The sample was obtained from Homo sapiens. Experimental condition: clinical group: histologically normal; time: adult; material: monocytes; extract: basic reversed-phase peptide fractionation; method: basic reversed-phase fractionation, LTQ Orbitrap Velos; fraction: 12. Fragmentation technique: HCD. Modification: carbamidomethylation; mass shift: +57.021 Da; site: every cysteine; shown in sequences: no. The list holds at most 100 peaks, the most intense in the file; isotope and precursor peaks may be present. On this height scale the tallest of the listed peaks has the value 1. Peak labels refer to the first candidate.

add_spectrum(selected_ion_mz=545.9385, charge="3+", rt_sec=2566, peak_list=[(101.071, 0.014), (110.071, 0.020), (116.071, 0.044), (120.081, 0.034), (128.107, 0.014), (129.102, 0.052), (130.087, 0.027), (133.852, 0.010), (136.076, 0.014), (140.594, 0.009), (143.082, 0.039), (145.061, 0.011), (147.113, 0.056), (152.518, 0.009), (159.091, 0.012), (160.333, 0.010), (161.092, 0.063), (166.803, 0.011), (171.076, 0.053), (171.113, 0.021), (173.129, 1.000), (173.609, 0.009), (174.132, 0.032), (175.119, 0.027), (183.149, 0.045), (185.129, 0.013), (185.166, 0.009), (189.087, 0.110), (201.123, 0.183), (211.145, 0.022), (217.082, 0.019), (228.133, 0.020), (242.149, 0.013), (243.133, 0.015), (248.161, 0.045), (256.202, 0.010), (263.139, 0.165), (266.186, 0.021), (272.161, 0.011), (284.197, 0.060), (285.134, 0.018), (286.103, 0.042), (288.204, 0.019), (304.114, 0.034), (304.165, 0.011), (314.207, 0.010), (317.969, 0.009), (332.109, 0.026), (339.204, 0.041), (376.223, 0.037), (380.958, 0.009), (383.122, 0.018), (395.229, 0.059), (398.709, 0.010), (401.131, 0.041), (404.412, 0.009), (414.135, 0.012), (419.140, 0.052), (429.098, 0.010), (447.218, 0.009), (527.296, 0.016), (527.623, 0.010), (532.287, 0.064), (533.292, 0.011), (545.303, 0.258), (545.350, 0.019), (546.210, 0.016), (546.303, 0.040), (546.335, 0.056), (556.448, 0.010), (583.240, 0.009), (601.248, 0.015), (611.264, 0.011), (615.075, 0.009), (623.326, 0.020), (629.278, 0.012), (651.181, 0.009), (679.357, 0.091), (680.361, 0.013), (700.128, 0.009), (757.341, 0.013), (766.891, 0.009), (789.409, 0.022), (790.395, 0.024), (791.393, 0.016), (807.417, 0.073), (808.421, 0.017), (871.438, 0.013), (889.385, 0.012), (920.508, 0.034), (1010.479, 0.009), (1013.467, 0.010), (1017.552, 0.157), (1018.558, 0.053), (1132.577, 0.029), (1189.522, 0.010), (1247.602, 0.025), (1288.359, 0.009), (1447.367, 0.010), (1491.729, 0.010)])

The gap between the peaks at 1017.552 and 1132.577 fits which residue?
That is a gap of 115.025, so it matches aspartate (D) (residue mass 115.027).

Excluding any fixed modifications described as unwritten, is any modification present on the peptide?
No modification to report.

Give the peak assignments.
* 101.071 = immonium Q
* 110.071 = immonium H
* 116.071 = y2-NH3++
* 120.081 = immonium F
* 129.102 = y1-H2O
* 130.087 = y1-NH3
* 147.113 = y1
* 161.092 = int(ST-CO)
* 171.076 = int(ST-H2O)
* 173.129 = a2
* 174.132 = a2 13C
* 183.149 = int(PL-CO)
* 189.087 = int(ST)
* 201.123 = b2
* 211.145 = int(PL)
* 217.082 = int(TD)
* 242.149 = int(LQ)
* 248.161 = y2
* 285.134 = int(FH)
* 286.103 = int(STD-H2O)
* 304.114 = int(STD)
* 332.109 = int(TDD)
* 339.204 = int(PLQ)
* 395.229 = y3
* 419.140 = int(STDD)
* 532.287 = y4
* 533.292 = y4 13C
* 601.248 = b6-H2O
* 623.326 = int(PLQFH)
* 679.357 = y5
* 680.361 = y5 13C
* 789.409 = y6-H2O
* 790.395 = y6-NH3
* 791.393 = y6-NH3 13C
* 807.417 = y6
* 808.421 = y6 13C
* 920.508 = y7
* 1017.552 = y8
* 1018.558 = y8 13C
* 1132.577 = y9
* 1247.602 = y10

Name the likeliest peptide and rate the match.
SLSTDDPLQFHFTK (confidence 99%)

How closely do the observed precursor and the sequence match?
The error is -0.2 ppm, given a calculated m/z of 545.9386.

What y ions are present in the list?
y1, y2, y3, y4, y5, y6, y7, y8, y9 and y10.

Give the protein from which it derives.
AMP deaminase 2 (AMPD2, Q01433), residues 706 to 719.

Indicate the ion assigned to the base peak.
The peak at m/z 173.129 belongs to a2, i.e. the first 2 residues (SL), charge 1+, minus CO.